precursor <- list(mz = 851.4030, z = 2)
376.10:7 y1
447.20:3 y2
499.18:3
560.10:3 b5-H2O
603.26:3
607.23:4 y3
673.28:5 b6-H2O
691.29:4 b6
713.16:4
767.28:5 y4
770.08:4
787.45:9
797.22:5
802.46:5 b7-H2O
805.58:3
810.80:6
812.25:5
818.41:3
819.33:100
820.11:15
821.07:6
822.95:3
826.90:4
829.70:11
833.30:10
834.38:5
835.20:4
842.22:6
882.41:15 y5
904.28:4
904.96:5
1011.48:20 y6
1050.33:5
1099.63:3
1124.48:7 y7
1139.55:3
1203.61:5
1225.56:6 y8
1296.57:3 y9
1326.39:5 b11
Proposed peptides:
1. IYEATLEDC(+57.02)C(+57.02)AK(+229.16), 0.50
2. LYEATLEDC(+57.02)C(+57.02)AK(+229.16), 0.50
Mass alone cannot separate the I and L versions.
Measured neutral mass: 1700.791 Da

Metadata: The sample was taken from Sus scrofa domesticus. Lung proteins extracted by boiling in SDS/NP-40 lysis buffer, BCA and in-gel quantitation, TMT 11-plex labelling, peptide fractionation, Orbitrap LC-MS with MS2, SPS-MS3 or RTS-MS3 acquisition. The sample: material: lung tissue; tmt mix: control and hydrogen sulfide inhalation lung samples; fraction: fraction 4. The enzyme used for digestion was trypsin. For these measurements the instrument was Orbitrap Fusion Lumos and fragmentation was done by CID. Fragment tolerance: 0.5 m/z.